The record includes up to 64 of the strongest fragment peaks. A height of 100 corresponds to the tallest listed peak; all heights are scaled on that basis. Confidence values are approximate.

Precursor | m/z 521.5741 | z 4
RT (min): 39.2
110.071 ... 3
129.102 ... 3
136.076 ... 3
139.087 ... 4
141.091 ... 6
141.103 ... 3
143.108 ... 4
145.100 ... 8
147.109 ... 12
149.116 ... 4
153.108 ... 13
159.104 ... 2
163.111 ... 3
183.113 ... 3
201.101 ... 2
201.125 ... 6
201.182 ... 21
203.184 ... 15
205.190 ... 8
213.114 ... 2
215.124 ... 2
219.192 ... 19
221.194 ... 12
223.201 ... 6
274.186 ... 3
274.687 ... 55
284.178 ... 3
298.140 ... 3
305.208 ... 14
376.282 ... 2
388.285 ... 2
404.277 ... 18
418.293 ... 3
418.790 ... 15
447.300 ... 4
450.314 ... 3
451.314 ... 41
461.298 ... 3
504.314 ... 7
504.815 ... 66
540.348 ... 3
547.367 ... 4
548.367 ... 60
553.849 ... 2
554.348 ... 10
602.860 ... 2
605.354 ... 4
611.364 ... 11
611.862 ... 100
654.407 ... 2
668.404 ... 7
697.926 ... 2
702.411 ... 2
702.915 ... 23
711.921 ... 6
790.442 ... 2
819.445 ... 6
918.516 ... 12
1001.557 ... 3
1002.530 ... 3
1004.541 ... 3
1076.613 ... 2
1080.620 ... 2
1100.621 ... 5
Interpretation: [+304.2054]-VK[+304.2054]GDVDISLPK[+304.2054]
Confidence: uncertain
Alternative assignments: [+304.2054]-VK[+304.2054]GDVDLSLPK[+304.2054] - uncertain
The I/L forms fit the peaks equally well.
Precursor neutral mass: 2082.267 Da
Explained peaks (first sequence): {"y(1) +K[+304.2054]": 451.314, "y(2) +P": 548.367, "y(2)²⁺": 274.687, "b(1) +[+304.2054]-V": 404.277, "b(2)²⁺ +K[+304.2054]": 418.790, "b(3)²⁺ +G": 447.300, "b(4)²⁺ +D": 504.815, "b(5)²⁺ +V": 554.348, "b(6)²⁺ +D": 611.862, "b(7)²⁺ +I": 668.404, "b(8)²⁺ +S": 711.921, "b(6)-H2O²⁺": 602.860, "b(8)-H2O²⁺": 702.915, "a(1)": 376.282, "internal K[+304.2054]GD": 605.354, "intact tag": 305.208}

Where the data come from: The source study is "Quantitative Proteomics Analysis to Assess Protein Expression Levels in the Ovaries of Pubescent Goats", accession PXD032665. Organism(s): Capra hircus. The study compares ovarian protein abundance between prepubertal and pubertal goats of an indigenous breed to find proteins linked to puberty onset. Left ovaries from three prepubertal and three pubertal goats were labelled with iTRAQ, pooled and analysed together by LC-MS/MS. Conditions of this sample: strain: Anhui white goat; material: ovary; itraq mix: prepubertal and pubertal ovaries. The digestion used trypsin. Instrument = Q Exactive HF.